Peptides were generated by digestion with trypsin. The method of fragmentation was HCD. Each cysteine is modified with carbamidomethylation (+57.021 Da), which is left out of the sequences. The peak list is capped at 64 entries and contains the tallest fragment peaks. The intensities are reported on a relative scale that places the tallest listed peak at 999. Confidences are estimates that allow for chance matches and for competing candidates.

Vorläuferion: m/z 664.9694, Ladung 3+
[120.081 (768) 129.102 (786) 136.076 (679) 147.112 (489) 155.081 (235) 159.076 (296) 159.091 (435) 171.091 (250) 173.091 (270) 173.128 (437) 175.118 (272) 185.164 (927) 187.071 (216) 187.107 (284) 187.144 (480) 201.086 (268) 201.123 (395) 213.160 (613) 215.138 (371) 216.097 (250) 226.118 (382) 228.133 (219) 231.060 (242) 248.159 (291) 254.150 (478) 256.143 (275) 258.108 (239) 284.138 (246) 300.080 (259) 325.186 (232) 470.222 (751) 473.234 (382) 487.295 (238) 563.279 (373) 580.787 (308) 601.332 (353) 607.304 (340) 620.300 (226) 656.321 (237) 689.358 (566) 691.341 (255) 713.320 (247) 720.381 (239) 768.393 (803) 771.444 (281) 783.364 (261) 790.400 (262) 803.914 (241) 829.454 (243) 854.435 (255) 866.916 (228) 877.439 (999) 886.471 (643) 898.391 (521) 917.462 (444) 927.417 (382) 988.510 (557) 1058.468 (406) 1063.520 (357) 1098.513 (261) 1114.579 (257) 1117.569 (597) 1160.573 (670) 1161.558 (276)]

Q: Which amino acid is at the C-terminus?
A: Lysine, K.

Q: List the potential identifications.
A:
1. EGDNTTSQPWSVQWETK, near certain, 99%

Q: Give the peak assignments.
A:
mz,ion
147.112,y1
248.159,y2
563.279,y4
691.341,y5
790.400,y6
877.439,y7
1063.520,y8
1160.573,y9
580.787,y9^2
187.071,b2
129.102,y1-H2O
159.076,a2
159.091,imm W

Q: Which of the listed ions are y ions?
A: y1, y2, y4, y5, y6, y7, y8 and y9.

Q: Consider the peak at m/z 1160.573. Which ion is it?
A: You are looking at y9 at m/z 1160.573, which corresponds to the last 9 residues (PWSVQWETK), charge 1+.

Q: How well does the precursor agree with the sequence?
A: Since the calculated m/z is 664.9693, the error works out to +0.1 ppm.

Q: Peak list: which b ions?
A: b2.